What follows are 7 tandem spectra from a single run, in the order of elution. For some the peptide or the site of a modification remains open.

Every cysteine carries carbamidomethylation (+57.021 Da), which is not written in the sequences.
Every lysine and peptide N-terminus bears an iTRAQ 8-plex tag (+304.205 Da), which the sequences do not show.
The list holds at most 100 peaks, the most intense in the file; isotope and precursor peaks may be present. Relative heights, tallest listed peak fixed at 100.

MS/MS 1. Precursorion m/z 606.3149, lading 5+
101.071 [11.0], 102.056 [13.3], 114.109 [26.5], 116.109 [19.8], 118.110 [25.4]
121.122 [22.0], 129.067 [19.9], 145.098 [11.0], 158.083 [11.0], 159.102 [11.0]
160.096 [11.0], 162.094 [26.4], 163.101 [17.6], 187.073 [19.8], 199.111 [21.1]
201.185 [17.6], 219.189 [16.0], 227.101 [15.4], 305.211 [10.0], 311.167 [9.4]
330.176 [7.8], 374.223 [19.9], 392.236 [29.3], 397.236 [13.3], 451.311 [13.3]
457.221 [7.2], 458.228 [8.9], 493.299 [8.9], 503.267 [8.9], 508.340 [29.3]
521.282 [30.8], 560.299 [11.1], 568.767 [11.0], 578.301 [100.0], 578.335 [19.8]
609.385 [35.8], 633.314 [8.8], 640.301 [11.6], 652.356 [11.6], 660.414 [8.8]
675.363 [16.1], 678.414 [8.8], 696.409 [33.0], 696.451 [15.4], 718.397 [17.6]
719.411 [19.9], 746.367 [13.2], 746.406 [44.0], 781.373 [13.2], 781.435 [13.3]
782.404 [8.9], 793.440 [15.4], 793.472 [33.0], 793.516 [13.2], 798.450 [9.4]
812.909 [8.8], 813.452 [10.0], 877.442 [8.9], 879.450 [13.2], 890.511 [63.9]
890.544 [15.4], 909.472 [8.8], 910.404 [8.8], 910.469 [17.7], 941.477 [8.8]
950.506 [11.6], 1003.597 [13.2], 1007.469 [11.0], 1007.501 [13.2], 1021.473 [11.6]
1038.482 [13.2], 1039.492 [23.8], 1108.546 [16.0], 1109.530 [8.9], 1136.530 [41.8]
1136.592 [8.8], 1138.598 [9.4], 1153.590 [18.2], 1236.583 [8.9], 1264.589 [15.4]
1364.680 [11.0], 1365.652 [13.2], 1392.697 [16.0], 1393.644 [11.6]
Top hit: SEGPAPEEGARPAAAGEQQPPSTGK
Confidence: almost certain
Source protein: MYB binding protein 1a (MYBBP1A, A0ABI8AC58); Position in protein: 1222-1246; Taxon: Felis catus; Precursor neutral mass: 3026.538 Da
Peak annotations: 451.311 y1, 508.340 y2, 609.385 y3, 696.409 y4, 793.472 y5, 397.236 y5 2+, 890.511 y6, 879.450 y24 3+, 392.236 b1, 521.282 b2, 578.301 b3, 675.363 b4, 746.406 b5, 812.909 b14 2+, 941.477 b17 2+, 678.414 y4-H2O, 503.267 b2-H2O, 560.299 b3-H2O, 1109.530 b20-NH3 2+, 493.299 a2, 718.397 a5, 311.167 internal PAAA, 640.301 internal PEEGAR, 101.071 immonium Q, 102.056 immonium E, 305.211 intact tag, 114.109 reporter ion, 116.109 reporter ion, 118.110 reporter ion, 121.122 reporter ion

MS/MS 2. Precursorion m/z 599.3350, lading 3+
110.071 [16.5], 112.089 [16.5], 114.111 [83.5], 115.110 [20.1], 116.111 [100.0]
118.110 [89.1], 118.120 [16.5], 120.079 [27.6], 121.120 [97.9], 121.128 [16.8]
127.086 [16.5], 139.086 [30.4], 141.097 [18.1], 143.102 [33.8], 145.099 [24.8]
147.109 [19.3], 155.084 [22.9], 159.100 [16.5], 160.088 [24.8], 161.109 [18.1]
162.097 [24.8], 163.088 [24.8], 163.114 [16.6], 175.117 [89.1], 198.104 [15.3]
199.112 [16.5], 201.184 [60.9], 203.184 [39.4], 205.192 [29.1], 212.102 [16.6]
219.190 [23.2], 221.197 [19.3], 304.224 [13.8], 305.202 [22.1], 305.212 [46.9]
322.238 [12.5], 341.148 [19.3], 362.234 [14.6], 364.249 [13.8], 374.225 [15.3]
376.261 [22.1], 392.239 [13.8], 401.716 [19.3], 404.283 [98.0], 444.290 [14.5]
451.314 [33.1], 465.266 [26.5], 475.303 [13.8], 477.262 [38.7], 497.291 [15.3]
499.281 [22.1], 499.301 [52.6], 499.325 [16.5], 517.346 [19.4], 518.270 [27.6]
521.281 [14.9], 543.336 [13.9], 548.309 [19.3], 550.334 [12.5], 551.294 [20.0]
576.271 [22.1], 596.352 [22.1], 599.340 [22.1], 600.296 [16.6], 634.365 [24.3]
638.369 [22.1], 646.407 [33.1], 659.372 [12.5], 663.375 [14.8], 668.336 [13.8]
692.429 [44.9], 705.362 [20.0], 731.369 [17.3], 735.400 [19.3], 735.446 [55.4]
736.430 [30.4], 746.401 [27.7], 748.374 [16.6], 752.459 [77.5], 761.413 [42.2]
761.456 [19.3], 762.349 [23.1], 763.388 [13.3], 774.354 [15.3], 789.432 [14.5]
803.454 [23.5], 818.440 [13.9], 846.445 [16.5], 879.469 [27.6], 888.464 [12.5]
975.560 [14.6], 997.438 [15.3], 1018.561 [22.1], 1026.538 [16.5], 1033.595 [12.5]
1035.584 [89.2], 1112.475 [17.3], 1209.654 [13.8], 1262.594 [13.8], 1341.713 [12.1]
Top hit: VIEDGPEPRPNLR
Confidence: about even
Precursor neutral mass: 1794.983 Da
Peak annotations: 175.117 y1, 499.301 y4, 752.459 y6, 1035.584 y9, 404.283 b1, 646.407 b3, 818.440 b5, 638.369 y5-NH3, 1018.561 y9-NH3, 1262.594 y11-NH3, 1026.538 b7-H2O, 746.401 b11-NH3 2+, 599.340 p 3+, 112.089 immonium R-NH3, 305.212 intact tag, 114.111 reporter ion, 115.110 reporter ion, 116.111 reporter ion, 118.110 reporter ion, 118.120 reporter ion, 121.120 reporter ion

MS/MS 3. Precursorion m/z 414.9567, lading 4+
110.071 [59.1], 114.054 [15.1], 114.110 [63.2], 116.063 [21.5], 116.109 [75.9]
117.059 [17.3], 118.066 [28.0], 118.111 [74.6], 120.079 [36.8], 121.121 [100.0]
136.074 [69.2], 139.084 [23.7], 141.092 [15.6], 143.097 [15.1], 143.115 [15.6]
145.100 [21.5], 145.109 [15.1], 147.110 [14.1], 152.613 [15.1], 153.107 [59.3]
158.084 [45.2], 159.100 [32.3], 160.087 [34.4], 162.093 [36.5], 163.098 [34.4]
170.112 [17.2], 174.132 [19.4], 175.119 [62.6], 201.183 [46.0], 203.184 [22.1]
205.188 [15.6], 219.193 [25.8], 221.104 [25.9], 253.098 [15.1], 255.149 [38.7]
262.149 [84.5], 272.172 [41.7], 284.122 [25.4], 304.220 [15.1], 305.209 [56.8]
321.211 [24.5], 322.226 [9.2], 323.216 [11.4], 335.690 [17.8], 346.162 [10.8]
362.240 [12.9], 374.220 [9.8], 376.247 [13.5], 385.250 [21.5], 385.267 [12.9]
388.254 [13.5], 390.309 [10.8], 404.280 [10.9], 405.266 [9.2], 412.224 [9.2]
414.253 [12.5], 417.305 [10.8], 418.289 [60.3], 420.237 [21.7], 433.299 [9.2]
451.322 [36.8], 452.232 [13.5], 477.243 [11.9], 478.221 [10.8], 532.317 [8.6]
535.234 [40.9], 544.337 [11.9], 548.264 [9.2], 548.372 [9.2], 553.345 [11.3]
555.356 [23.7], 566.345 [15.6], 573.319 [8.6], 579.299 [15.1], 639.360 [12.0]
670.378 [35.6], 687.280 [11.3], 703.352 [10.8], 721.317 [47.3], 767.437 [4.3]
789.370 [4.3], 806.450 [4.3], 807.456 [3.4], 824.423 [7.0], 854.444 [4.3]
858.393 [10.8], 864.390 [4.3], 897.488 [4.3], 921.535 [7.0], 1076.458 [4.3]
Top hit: IYAM(+15.99)HWGTDSR
Confidence: almost certain
Precursor neutral mass: 1655.798 Da
Peak annotations: 175.119 y1, 262.149 y2, 478.221 y4, 535.234 y5, 721.317 y6, 858.393 y7, 1076.458 y9, 418.289 b1, 390.309 a1, 110.071 immonium H, 136.074 immonium Y, 305.209 intact tag, 114.110 reporter ion, 116.109 reporter ion, 118.111 reporter ion, 121.121 reporter ion

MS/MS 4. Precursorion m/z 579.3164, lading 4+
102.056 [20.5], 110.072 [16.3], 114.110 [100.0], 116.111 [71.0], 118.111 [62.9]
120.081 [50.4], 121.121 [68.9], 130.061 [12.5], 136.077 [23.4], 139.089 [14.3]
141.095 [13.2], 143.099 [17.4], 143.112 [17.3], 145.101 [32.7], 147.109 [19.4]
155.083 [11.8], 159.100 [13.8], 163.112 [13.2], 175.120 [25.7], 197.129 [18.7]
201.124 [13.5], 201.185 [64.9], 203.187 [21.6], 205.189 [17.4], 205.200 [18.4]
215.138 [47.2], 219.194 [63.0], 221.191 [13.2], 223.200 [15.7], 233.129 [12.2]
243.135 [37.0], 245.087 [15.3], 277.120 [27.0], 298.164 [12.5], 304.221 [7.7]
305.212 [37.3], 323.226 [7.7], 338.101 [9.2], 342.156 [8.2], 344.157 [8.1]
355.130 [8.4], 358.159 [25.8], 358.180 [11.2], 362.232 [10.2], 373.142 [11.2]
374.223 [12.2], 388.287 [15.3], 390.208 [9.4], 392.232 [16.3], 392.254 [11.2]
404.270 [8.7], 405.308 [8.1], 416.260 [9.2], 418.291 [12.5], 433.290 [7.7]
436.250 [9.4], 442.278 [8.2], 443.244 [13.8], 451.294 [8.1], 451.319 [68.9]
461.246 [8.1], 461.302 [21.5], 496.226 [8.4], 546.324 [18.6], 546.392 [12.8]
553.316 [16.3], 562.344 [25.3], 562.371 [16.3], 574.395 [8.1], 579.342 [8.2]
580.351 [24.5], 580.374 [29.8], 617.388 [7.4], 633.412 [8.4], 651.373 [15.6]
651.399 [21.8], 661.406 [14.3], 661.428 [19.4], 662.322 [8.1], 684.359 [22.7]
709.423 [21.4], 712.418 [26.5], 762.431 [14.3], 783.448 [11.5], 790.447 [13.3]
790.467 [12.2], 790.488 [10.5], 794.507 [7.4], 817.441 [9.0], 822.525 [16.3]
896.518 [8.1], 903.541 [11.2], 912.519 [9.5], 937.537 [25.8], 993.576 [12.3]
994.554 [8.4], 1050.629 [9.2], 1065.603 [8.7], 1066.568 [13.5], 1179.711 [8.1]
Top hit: none found
Precursor neutral mass: 2313.236 Da

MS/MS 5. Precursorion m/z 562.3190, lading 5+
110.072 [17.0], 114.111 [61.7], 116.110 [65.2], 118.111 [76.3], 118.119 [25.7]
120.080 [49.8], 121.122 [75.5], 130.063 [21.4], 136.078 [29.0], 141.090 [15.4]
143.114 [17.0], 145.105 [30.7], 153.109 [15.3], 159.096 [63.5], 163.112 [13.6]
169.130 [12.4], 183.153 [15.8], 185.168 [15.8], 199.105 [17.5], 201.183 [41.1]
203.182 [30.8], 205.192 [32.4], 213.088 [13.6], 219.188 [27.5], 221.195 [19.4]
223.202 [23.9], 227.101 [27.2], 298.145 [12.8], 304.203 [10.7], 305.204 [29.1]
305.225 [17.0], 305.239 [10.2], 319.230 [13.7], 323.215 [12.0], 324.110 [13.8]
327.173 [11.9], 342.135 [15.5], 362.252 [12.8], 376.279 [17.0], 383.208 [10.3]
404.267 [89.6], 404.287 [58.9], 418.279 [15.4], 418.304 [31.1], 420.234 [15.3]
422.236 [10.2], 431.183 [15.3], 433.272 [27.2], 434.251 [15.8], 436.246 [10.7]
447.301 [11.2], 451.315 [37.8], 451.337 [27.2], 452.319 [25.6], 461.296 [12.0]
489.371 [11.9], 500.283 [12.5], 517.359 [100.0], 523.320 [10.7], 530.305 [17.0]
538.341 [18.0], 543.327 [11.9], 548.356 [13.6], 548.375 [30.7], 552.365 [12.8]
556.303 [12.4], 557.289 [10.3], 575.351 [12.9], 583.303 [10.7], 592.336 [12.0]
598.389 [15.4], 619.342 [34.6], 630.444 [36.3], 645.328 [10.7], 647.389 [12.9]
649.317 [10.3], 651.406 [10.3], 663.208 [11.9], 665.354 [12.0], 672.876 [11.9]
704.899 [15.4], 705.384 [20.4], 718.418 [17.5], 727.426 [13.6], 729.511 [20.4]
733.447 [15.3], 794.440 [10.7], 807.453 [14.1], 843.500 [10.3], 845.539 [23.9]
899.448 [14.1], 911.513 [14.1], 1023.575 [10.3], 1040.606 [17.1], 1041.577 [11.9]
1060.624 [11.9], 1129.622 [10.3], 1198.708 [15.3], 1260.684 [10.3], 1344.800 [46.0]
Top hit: VLIVSEDPELPYM(+15.99)RPPLSK
Confidence: almost certain
Precursor neutral mass: 2806.559 Da
Peak annotations: 451.315 y1, 538.341 y2, 845.539 y5, 704.899 y9 2+, 404.287 b1, 517.359 b2, 630.444 b3, 729.511 b4, 1060.624 b7, 376.279 a1, 489.371 a2, 136.078 immonium Y, 114.111 reporter ion, 116.110 reporter ion, 118.111 reporter ion, 118.119 reporter ion, 121.122 reporter ion

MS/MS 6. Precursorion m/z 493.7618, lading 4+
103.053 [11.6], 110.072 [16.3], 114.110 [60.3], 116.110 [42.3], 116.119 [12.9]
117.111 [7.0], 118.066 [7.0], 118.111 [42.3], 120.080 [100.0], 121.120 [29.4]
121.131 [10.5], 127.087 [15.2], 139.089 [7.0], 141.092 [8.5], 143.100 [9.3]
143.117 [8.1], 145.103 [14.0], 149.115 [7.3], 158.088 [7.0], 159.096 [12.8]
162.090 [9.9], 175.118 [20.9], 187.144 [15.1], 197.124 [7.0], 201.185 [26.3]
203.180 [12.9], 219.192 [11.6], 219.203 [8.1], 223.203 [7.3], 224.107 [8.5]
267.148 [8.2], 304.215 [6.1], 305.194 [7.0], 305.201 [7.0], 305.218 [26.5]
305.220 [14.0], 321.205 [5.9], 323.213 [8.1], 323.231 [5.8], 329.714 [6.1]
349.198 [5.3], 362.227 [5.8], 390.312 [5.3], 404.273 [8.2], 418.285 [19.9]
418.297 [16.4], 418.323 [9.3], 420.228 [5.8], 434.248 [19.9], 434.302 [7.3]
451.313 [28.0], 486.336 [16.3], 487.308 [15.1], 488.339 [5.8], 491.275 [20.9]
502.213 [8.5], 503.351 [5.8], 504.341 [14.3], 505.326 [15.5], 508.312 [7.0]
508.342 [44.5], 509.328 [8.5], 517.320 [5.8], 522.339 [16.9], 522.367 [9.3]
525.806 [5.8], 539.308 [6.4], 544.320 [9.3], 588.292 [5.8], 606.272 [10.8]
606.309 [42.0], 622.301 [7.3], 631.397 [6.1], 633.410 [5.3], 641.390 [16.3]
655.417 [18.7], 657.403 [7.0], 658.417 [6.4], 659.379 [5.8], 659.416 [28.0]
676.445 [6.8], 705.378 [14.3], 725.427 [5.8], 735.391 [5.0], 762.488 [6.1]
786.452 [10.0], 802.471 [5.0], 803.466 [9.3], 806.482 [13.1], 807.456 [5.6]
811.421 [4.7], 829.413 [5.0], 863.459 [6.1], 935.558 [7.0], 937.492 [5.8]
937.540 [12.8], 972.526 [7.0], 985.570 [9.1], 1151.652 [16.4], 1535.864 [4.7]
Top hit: EGMLQHWELGQALR
Confidence: highly likely
Source protein: Lysosomal acid phosphatase (ACP2, A0ABI7YZ48); Position in protein: 71-84; Taxon: Felis catus; Precursor neutral mass: 1971.018 Da
Peak annotations: 175.118 y1, 487.308 y4, 544.320 y5, 657.403 y6, 786.452 y7, 972.526 y8, 434.248 b1, 491.275 b2, 735.391 b4, 863.459 b5, 110.072 immonium H, 114.110 reporter ion, 116.110 reporter ion, 116.119 reporter ion, 117.111 reporter ion, 118.111 reporter ion, 121.120 reporter ion

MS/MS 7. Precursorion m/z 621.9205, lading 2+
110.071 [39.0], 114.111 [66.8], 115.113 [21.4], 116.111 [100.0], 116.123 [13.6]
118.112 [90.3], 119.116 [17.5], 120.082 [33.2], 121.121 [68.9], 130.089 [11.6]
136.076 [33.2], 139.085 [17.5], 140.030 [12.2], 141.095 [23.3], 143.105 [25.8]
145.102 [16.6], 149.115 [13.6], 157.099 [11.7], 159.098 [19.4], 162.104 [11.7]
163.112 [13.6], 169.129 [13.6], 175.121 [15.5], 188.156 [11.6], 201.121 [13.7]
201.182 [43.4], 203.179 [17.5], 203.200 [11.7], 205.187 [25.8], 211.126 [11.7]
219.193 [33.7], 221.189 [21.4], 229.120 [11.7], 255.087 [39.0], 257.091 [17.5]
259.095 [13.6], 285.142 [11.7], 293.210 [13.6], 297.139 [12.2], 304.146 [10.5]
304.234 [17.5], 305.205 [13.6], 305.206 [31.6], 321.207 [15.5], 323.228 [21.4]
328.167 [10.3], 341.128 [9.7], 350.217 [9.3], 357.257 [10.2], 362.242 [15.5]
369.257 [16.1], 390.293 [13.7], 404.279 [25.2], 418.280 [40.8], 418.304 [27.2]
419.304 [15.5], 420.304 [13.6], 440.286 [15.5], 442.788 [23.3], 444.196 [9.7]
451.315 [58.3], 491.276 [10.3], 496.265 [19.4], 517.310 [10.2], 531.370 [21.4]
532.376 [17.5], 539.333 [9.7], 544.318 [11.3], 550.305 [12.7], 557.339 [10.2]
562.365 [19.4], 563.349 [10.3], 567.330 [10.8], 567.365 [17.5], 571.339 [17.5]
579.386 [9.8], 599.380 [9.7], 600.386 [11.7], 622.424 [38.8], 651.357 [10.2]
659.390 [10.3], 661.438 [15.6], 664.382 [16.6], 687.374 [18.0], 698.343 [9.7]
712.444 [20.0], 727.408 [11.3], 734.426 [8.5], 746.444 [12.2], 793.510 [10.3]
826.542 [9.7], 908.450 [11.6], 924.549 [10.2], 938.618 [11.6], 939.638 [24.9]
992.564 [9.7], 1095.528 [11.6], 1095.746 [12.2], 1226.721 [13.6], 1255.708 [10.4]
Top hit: no peptide assigned
Precursor neutral mass: 1241.826 Da

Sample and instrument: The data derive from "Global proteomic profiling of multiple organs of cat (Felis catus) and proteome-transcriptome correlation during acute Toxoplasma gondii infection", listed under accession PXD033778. Sample origin: Felis catus. Recorded for this sample: time: 7 days post-infection. Enzyme: trypsin. Instrument: TripleTOF 5600.